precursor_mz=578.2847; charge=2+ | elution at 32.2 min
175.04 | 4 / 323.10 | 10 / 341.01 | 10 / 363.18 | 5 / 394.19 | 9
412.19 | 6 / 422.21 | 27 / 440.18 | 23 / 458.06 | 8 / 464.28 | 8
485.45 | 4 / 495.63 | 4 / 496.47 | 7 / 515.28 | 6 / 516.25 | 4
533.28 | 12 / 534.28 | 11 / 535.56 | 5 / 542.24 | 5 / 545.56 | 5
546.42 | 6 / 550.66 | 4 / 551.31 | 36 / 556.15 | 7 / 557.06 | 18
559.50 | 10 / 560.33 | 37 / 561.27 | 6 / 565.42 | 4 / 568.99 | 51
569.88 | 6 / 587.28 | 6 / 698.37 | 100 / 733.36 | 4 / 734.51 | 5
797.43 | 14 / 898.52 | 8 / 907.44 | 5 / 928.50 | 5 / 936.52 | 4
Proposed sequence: EGATVFSTSTR (near certain)
Precursor error: -1.7 ppm; Matched intensity: 53%; Cleavages seen: 8 of 10; Order taken from the database: E1-G2, S9-T10
Peak labels:
  175.04 y1
  363.18 y3
  440.18 b5-H2O
  464.28 y4
  485.45 y9 2+
  533.28 y5-H2O
  551.31 y5
  568.99 precursor-H2O 2+
  587.28 b6-H2O
  698.37 y6
  797.43 y7
  898.52 y8

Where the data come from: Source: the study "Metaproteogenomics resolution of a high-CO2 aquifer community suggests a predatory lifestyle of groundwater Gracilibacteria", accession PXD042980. Recorded for this sample: organism: groundwater microbial community; material: filtered groundwater biomass; setting: high-CO2 cold-water geyser groundwater; extract: SDS protein extract, in-gel tryptic digest. Peptides were produced with trypsin as the protease. Measured on LTQ Orbitrap Elite (CID). Fragment m/z values are accurate only to about 0.5.